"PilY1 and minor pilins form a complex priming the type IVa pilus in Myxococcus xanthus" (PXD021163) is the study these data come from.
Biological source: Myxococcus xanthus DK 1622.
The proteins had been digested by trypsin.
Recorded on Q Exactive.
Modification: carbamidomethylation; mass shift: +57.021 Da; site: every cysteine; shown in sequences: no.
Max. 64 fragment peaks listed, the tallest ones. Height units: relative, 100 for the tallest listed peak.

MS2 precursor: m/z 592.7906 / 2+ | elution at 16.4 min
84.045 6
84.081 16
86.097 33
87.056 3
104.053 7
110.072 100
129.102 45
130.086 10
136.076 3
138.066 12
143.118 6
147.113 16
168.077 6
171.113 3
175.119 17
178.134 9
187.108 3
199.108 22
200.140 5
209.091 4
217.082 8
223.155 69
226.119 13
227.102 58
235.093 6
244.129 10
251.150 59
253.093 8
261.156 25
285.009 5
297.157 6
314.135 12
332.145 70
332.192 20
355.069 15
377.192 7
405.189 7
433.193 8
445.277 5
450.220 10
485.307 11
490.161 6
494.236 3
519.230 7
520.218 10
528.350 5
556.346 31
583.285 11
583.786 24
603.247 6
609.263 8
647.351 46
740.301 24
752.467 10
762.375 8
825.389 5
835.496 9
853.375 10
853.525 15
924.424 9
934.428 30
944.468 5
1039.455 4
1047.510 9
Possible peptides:
1) HLGADDMIANK [98%]
Modified residues: none
Formula: C49H81N15O17S
Monoisotopic mass: 1183.5656 Da
Cleavages seen: 8 of 10
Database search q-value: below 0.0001
Protein: HAD-superfamily subfamily IB hydrolase, TIGR01490 (MXAN_1530, Q1DC41)
Location: 128-138
Explained peaks:
y1	147.11
y2	261.16
y3	332.19
y4	445.28
y9	934.43
y10	1047.51
b2	251.15
b5	494.24
b6	609.26
b7	740.30
b9	924.42
y1-H2O	129.10
y1-NH3	130.09
y2-NH3	244.13
a2	223.16
prec-H2O++	583.79
int. LG-CO	143.12
int. LG	171.11
imm K-NH3	84.08
imm L/I	86.10
imm N	87.06
imm M	104.05
imm H	110.07